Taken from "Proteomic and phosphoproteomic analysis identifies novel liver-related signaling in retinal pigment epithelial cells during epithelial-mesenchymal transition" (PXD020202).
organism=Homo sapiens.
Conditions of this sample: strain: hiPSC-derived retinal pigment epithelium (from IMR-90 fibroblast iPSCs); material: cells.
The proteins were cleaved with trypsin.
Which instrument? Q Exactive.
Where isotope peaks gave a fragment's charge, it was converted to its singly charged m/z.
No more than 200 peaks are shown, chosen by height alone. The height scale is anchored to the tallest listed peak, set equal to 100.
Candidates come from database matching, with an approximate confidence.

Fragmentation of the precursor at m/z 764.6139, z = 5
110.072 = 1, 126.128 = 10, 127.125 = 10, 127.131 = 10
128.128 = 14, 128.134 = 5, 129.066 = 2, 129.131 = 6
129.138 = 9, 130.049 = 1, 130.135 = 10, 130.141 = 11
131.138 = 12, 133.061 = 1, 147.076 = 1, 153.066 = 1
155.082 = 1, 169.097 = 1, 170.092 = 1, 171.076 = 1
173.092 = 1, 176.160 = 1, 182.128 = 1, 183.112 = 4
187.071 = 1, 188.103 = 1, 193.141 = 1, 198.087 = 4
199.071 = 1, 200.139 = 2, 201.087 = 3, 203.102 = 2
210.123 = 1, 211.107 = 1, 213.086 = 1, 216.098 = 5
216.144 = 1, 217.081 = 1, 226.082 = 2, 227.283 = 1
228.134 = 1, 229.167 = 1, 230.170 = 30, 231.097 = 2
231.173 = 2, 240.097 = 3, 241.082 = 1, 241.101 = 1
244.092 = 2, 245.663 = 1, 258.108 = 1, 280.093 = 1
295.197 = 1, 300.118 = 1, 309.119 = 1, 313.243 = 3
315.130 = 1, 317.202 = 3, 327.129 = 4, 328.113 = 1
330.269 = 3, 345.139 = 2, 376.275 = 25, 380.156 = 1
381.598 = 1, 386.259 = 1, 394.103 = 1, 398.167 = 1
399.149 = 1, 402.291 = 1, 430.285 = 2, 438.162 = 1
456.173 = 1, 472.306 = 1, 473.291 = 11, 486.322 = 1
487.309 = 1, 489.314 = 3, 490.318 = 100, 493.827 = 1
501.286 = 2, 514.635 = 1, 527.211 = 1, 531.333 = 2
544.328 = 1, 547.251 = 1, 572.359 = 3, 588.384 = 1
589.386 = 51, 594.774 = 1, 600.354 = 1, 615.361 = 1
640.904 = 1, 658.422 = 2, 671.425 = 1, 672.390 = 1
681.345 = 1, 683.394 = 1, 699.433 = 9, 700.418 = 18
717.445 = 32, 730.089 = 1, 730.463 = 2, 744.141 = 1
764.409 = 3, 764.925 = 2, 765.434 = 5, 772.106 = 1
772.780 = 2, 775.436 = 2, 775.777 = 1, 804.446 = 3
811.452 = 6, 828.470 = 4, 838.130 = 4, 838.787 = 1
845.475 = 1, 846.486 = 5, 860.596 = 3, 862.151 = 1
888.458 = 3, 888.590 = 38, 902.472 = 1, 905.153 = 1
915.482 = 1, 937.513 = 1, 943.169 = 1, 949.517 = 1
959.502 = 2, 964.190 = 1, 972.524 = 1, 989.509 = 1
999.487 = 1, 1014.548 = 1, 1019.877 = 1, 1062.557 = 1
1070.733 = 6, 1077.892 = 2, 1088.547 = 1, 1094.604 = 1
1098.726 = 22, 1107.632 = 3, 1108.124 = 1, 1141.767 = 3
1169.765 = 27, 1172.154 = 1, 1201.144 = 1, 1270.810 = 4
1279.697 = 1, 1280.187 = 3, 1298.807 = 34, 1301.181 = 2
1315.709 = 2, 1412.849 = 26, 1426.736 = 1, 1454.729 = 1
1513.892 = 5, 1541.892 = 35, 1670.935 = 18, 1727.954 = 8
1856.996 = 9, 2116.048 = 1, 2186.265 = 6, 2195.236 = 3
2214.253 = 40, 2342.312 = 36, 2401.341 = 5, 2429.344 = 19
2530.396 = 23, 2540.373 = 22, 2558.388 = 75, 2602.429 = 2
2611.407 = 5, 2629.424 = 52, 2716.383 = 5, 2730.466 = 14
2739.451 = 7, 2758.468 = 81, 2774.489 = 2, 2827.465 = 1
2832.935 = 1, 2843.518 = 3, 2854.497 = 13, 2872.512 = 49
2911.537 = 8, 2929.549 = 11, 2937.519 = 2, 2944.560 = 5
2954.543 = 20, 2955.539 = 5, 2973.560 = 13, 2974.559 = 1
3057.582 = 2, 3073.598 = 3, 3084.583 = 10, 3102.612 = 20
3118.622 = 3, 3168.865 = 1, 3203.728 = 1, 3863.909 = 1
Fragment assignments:
| m/z | ion |
|---|---|
| 126.128 | tag reporter |
| 127.125 | tag reporter |
| 127.131 | tag reporter |
| 128.128 | tag reporter |
| 128.134 | tag reporter |
| 129.131 | tag reporter |
| 129.138 | tag reporter |
| 130.135 | tag reporter |
| 130.141 | tag reporter |
| 131.138 | tag reporter |
| 173.092 | int(AE-CO) |
| 187.071 | int(EG) |
| 188.103 | int(QS-CO) |
| 198.087 | int(QS-H2O) |
| 199.071 | int(SE-H2O) |
| 200.139 | int(QV-CO) |
| 201.087 | int(AE) |
| 203.102 | int(TE-CO) |
| 213.086 | int(TE-H2O) |
| 216.098 | int(QS) |
| 217.081 | int(SE) |
| 226.082 | int(EN-H2O) |
| 228.134 | int(QV) |
| 230.170 | tag ion |
| 231.097 | int(TE) |
| 231.173 | tag ion isotope |
| 240.097 | int(EQ-H2O) |
| 241.101 | int(EQ-H2O) isotope |
| 244.092 | int(EN) |
| 245.663 | y2++ |
| 258.108 | int(EQ) |
| 295.197 | y3++ |
| 315.130 | int(AEN) |
| 317.202 | b1 |
| 327.129 | int(QSE-H2O) |
| 345.139 | int(QSE) |
| 376.275 | y1 |
| 402.291 | a2 |
| 430.285 | b2 |
| 472.306 | y2-H2O |
| 473.291 | y2-NH3 |
| 486.322 | int(K[TMT6plex]Q) |
| 487.309 | int(EK[TMT6plex]) |
| 490.318 | y2 |
| 531.333 | b3 |
| 544.328 | int(GEK[TMT6plex]) |
| 572.359 | y3-NH3 |
| 589.386 | y3 |
| 615.361 | int(EK[TMT6plex]Q) |
| 640.904 | b8-H2O++ |
| 672.390 | int(GEK[TMT6plex]Q) |
| 699.433 | y4-H2O |
| 700.418 | y4-NH3 |
| 717.445 | y4 |
| 828.470 | y5-H2O |
| 846.486 | y5 |
| 860.596 | a4 |
| 888.590 | b4 |
| 1070.733 | a6 |
| 1098.726 | b6 |
| 1107.632 | b14++ |
| 1141.767 | a7 |
| 1169.765 | b7 |
| 1270.810 | a8 |
| 1279.697 | b17++ |
| 1298.807 | b8 |
| 1412.849 | b9 |
| 1513.892 | a10 |
| 1541.892 | b10 |
| 1670.935 | b11 |
| 1727.954 | b12 |
| 1856.996 | b13 |
| 2186.265 | a14 |
| 2214.253 | b14 |
| 2342.312 | b15 |
| 2401.341 | a16 |
| 2429.344 | b16 |
| 2530.396 | a17 |
| 2540.373 | b17-H2O |
| 2558.388 | b17 |
| 2611.407 | b18-H2O |
| 2629.424 | b18 |
| 2730.466 | a19 |
| 2758.468 | b19 |
| 2854.497 | b20-H2O |
| 2872.512 | b20 |
| 2973.560 | b21 |
| 2974.559 | b21 isotope |
| 3084.583 | b22-H2O |
| 3102.612 | b22 |
Possible peptides:
- [TMT6plex]-SLTK[TMT6plex]PLAENEEGEK[TMT6plex]QSEAENTEQVNK[TMT6plex] (prob. 99%)
Theoretical neutral mass: 3818.0357 Da
Explained intensity: 86%
Cleavages seen: 24 of 25
Protein: Protein FAM114A2 (FAM114A2, Q9NRY5)
Protein's organism: Homo sapiens
Measured neutral mass: 3818.033 Da
Residues the ladder does not order: P5-L6